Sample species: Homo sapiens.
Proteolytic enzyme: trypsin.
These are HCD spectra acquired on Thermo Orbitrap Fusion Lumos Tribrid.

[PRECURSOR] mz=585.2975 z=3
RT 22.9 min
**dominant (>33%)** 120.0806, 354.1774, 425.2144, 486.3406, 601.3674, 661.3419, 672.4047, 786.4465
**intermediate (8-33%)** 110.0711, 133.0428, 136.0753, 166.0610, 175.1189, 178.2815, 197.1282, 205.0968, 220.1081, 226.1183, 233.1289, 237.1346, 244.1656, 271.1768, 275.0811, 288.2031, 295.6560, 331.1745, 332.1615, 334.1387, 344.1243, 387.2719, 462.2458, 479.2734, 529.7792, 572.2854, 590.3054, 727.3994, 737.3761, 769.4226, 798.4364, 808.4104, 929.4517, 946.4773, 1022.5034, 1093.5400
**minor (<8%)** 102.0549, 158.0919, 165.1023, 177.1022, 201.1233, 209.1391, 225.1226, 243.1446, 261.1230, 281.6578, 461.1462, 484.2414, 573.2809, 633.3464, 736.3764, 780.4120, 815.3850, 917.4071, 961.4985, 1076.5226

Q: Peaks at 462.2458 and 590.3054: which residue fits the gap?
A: The residue matching the gap of 128.0596 is glutamine (Q), residue mass 128.0586.

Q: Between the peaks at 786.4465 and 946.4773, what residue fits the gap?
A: Difference 160.0308, in line with cysteine (C) with carbamidomethylation (residue mass 160.0306).

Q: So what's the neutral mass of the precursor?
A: Multiplying (m/z − 1.00728) by 3 gives a neutral mass of 1752.871 Da.

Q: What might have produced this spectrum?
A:
1) VHPQQAFC[Carbamidomethyl]NADVVIR (very high)

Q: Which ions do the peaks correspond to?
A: [(120.0806, "immonium F"), (601.3674, "y5"), (486.3406, "y4"), (661.3419, "b6"), (786.4465, "y7"), (354.1774, "internal PQQ"), (672.4047, "y6"), (425.2144, "internal PQQA"), (175.1189, "y1"), (946.4773, "y8"), (237.1346, "b2"), (387.2719, "y3"), (133.0428, "immonium C(cam)"), (590.3054, "b5"), (808.4104, "b7"), (929.4517, "y8-NH3"), (226.1183, "internal PQ"), (110.0711, "immonium H"), (462.2458, "b4"), (769.4226, "y7-NH3"), (275.0811, "internal C[Carbamidomethyl]N"), (271.1768, "y2-NH3"), (295.6560, "b5(2+)"), (288.2031, "y2"), (572.2854, "internal PQQAF"), (331.1745, "b6(2+)"), (1093.5400, "y9"), (780.4120, "a7"), (633.3464, "a6"), (209.1391, "a2"), (461.1462, "internal C[Carbamidomethyl]NAD"), (1076.5226, "y9-NH3"), (573.2809, "b5-NH3"), (158.0919, "y1-NH3")]

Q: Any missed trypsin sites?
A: None.

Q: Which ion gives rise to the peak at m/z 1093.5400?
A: The peak at m/z 1093.5400 is y9: the last 9 residues (FCNADVVIR), charge 1+.